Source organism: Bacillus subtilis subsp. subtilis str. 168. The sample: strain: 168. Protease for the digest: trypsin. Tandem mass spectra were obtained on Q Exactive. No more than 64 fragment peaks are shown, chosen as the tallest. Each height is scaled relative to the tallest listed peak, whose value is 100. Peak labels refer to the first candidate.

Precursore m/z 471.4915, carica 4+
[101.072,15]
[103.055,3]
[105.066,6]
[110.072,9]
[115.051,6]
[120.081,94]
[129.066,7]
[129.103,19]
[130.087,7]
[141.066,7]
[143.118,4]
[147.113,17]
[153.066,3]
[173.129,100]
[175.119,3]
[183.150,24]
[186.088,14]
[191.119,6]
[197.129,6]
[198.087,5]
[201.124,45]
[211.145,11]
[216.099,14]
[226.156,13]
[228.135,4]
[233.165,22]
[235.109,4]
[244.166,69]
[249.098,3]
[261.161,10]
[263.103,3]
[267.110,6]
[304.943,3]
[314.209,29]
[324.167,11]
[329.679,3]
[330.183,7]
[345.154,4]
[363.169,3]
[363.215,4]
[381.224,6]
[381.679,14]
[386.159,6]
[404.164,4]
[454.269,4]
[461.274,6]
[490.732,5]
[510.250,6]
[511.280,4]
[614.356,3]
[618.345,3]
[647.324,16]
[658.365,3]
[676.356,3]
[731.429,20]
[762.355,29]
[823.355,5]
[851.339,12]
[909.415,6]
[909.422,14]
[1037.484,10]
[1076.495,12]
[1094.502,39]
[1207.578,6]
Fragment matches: 173.129: a2, 120.081: immonium F, 244.166: y2, 201.124: b2, 1094.502: y10, 762.355: y6, 314.209: b3, 233.165: LF-CO internal, 129.103: y1-H2O, 147.113: y1, 647.324: y5, 101.072: immonium Q, 381.679: y6++, 909.422: y7, 216.099: SQ internal, 186.088: GGA internal, 226.156: y2-H2O, 1076.495: y10-H2O, 324.167: y5++, 261.161: LF internal, 1037.484: y9, 110.072: immonium H, 130.087: y1-NH3, 129.066: GA internal, 461.274: b4, 191.119: y3++, 381.224: y3, 267.110: HE internal, 1207.578: y11, 115.051: GG internal, 490.732: y8++, 198.087: SQ-H2O internal, 228.135: LGG internal, 363.215: y3-H2O, 345.154: FSQ-H2O internal, 235.109: FS internal, 263.103: FN[Deamidated] internal, 658.365: b6-H2O, 249.098: HE-H2O internal, 676.356: b6, 363.169: FSQ internal
Best match: SLLFSQLGGAFN[Deamidated]HEHPK
Reliability: confident, 99%
Chemical formula: C86H127N23O25
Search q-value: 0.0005
Protein match: UDP-N-acetylmuramoyl-L-alanyl-D-glutamate--2,6-diaminopimelate ligase (murE, Q03523)
Location: 219-235
Species: Bacillus subtilis
Measured neutral mass: 1881.937 Da